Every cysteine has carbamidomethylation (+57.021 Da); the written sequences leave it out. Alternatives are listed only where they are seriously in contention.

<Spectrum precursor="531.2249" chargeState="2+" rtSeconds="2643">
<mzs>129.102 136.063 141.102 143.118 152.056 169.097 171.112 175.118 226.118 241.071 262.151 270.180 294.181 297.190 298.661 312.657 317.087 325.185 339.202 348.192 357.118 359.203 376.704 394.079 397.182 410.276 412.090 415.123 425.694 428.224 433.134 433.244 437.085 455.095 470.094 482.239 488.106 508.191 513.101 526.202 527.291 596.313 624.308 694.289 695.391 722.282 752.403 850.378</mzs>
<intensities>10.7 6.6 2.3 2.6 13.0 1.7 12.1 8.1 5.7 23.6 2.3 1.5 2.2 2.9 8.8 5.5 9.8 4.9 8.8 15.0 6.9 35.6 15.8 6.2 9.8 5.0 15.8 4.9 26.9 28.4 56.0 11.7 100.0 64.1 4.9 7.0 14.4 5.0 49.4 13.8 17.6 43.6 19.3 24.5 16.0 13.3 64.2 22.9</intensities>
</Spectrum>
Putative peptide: LGVS[+79.9663]VS[+79.9663]PSR
Certainty: very high, 99%
Other possibilities: none in contention
PTMs: phosphorylation on S4 and phosphorylation on S6; Elemental formula: C38H70N12O19P2; Precursor mass error: -0.3 ppm; Explained intensity: 27%; Bond coverage: 6 of 8; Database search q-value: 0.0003; Source protein: Zinc finger CCCH domain-containing protein 18 (ZC3H18, Q86VM9); Measured neutral mass: 1060.435 Da; Order taken from the database: L1-G2, S4-V5
Fragment annotation:
m/z 359.203: y3
m/z 428.224: y4-H3PO4
m/z 425.694: y8-H3PO4^2
m/z 694.289: y6-H3PO4
m/z 850.378: y8-H3PO4
m/z 527.291: y5-H3PO4
m/z 526.202: y4
m/z 171.112: b2
m/z 397.182: y7-H3PO4^2
m/z 339.202: b4-H3PO4
m/z 175.118: y1
m/z 482.239: p-H3PO4^2
m/z 508.191: y4-H2O
m/z 143.118: a2
m/z 262.151: y2
m/z 270.180: b3

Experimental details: The sample under study is from Homo sapiens. The sample: material: cancer cell line. Digestion enzyme: trypsin. The instrument used was Q Exactive Plus.